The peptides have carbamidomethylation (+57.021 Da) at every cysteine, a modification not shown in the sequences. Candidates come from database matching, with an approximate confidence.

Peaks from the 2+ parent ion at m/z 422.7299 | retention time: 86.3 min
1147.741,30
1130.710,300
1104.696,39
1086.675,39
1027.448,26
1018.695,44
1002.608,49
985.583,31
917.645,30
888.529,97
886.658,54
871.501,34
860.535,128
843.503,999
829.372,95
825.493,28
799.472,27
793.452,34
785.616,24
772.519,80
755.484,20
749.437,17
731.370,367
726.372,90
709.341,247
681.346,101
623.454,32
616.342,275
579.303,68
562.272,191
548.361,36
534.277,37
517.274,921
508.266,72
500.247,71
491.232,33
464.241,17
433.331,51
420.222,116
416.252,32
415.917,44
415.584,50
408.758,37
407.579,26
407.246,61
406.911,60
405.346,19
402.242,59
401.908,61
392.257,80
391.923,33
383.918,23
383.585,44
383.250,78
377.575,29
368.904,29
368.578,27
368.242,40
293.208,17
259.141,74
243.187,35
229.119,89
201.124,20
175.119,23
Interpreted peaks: {"175.119": "y1", "201.124": "a2", "229.119": "b2", "259.141": "y5++", "420.222": "y4", "500.247": "y5-NH3", "517.274": "y5", "616.342": "y6", "731.370": "y7"}
Suggested sequence: IDVPSSAR, firm, 98%
Calculated monoisotopic mass: 843.4450 Da; Precursor error: +0.3 ppm; Matched intensity: 32%; Bonds covered: 5 of 7; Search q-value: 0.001; Source protein: Heat shock 70 kDa protein 14 (LOC112276629, A0A2K1IF74); Position in protein: 252-259; Observed mass: 843.445 Da; Stretches of unproven order: S5-A7

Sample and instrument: The sample under study is from Physcomitrium patens. The proteins underwent trypsin digestion. The experiment used LTQ Orbitrap Velos as its mass spectrometer.